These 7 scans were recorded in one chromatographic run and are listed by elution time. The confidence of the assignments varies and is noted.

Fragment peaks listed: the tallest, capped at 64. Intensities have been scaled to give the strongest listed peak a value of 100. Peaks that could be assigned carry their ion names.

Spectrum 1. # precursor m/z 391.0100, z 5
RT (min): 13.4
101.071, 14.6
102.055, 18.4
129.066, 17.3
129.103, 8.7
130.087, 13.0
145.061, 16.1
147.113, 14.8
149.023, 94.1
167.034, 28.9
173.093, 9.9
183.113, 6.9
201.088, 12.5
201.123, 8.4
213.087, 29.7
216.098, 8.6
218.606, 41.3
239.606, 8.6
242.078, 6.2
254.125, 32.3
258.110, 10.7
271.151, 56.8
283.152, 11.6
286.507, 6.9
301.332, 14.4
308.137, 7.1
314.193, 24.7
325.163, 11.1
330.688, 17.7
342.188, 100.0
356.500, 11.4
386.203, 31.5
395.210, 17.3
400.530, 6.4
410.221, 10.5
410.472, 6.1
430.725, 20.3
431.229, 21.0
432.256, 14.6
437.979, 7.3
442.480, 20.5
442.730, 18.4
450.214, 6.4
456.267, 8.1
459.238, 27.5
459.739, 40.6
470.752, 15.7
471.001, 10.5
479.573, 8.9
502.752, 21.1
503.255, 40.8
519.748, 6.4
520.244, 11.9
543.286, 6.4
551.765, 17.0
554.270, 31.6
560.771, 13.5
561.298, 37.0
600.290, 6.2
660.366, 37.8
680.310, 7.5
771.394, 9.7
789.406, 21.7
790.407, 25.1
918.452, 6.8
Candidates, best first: unknown

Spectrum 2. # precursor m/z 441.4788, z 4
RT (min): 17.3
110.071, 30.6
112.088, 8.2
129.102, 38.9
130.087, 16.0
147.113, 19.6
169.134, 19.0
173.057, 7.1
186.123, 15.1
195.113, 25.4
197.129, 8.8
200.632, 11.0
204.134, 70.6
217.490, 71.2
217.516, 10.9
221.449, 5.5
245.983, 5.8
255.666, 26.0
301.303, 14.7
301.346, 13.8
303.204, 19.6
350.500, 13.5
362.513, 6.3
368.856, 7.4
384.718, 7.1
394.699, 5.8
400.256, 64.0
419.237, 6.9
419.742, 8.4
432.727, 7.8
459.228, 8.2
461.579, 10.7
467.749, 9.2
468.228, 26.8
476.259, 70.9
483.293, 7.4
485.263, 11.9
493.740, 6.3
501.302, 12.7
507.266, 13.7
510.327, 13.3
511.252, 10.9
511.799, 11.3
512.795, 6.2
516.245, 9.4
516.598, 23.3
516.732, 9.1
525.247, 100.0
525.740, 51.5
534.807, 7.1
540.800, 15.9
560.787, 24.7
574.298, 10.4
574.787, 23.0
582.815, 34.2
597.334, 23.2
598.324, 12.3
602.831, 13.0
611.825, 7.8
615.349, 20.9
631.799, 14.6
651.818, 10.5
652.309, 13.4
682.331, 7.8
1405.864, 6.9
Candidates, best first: no peptide assigned

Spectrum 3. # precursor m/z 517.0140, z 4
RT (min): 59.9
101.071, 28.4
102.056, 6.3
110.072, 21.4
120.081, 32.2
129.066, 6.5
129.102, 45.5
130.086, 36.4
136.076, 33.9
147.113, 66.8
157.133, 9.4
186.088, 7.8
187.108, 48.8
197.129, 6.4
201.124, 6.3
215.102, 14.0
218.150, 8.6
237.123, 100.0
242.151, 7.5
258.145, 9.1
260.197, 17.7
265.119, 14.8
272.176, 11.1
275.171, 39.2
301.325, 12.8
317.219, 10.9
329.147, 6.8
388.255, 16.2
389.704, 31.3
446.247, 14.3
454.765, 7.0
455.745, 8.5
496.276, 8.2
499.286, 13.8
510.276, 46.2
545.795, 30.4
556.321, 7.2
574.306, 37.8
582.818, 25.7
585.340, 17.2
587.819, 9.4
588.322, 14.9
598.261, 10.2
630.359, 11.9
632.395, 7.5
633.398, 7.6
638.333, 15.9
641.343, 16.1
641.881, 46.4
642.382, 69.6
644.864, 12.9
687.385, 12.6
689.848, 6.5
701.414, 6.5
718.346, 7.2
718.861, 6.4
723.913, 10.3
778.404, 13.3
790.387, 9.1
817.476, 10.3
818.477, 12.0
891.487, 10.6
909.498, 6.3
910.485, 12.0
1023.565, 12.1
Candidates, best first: unidentified

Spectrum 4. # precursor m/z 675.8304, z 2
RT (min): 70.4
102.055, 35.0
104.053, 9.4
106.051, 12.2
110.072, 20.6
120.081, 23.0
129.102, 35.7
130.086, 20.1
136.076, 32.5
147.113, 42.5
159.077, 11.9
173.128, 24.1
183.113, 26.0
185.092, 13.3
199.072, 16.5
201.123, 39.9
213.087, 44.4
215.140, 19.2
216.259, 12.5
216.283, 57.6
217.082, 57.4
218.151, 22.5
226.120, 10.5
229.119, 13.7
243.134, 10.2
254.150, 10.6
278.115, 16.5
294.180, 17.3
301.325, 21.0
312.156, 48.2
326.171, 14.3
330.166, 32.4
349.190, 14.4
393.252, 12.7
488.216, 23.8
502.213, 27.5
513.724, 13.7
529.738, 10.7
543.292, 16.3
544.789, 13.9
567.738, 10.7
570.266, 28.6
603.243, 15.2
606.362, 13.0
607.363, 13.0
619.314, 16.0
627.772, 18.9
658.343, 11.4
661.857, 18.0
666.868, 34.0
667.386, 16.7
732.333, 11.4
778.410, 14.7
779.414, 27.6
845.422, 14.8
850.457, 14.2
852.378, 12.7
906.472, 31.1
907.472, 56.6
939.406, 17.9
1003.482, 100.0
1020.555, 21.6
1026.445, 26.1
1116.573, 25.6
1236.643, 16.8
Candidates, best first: none found

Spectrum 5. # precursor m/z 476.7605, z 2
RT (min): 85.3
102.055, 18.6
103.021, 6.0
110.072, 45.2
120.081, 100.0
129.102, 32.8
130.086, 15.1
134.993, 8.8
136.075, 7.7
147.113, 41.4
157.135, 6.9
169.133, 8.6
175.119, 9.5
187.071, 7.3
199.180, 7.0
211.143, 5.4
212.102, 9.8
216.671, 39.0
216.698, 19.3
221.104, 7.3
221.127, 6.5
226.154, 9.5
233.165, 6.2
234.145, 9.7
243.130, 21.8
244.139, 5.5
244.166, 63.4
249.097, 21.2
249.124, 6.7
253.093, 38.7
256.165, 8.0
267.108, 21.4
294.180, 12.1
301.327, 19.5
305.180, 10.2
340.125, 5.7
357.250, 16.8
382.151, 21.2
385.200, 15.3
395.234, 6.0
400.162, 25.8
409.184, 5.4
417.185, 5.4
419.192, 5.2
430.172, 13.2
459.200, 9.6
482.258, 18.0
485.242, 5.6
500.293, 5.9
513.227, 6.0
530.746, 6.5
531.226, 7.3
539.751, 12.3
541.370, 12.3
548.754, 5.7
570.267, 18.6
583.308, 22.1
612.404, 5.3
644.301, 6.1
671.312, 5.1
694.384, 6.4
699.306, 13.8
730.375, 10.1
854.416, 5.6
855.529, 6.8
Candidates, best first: none found
Several fragments fit a peptide of similar m/z: EHYTLIDHSPVAAILPK [z=4] - y1 147.113, y2 244.166, b2 267.108, y3 357.250, b3 430.172, y5 541.370, y6 612.404, b5 644.301

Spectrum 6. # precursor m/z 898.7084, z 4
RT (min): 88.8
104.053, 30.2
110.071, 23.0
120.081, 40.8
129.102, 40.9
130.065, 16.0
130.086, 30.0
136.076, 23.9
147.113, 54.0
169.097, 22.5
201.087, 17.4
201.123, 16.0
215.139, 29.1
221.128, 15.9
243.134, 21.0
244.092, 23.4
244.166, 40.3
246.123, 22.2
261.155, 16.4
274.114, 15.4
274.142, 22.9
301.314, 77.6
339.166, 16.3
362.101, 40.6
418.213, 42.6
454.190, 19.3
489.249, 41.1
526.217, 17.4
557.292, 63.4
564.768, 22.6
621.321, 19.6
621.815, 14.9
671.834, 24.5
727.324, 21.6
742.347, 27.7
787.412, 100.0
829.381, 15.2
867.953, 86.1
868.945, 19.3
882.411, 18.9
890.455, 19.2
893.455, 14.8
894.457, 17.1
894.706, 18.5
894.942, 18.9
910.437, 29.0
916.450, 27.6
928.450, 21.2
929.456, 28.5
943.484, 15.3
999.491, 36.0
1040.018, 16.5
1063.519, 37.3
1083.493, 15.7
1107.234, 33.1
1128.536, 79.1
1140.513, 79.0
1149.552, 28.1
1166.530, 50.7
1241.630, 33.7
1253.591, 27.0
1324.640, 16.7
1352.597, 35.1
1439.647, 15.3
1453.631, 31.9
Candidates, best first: unidentified

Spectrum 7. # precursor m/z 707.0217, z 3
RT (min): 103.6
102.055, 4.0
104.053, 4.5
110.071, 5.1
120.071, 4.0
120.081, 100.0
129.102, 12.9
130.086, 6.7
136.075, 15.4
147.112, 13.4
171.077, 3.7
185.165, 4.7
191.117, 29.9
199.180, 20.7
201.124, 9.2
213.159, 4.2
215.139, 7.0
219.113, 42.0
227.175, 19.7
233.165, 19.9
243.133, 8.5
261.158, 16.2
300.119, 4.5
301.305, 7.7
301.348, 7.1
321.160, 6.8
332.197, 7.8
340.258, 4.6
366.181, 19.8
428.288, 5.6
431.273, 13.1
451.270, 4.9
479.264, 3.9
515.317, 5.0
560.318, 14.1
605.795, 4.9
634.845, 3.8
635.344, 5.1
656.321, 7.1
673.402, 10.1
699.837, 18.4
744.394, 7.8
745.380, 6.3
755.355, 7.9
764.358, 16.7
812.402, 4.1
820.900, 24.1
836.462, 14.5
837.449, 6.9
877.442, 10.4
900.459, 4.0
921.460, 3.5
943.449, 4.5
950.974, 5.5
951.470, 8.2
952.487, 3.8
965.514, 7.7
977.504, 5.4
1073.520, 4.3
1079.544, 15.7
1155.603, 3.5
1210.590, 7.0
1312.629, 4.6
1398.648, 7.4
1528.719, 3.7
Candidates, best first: not identified

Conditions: In terms of species, the sample is from Mus musculus. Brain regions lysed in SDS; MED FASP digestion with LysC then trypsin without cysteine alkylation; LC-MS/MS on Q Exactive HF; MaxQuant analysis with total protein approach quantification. Conditions of this sample: strain: C57BL/10J; extract: SDS lysate, MED FASP LysC and trypsin digest. The digesting enzyme was trypsin. Recorded with HCD fragmentation (instrument: Q Exactive HF).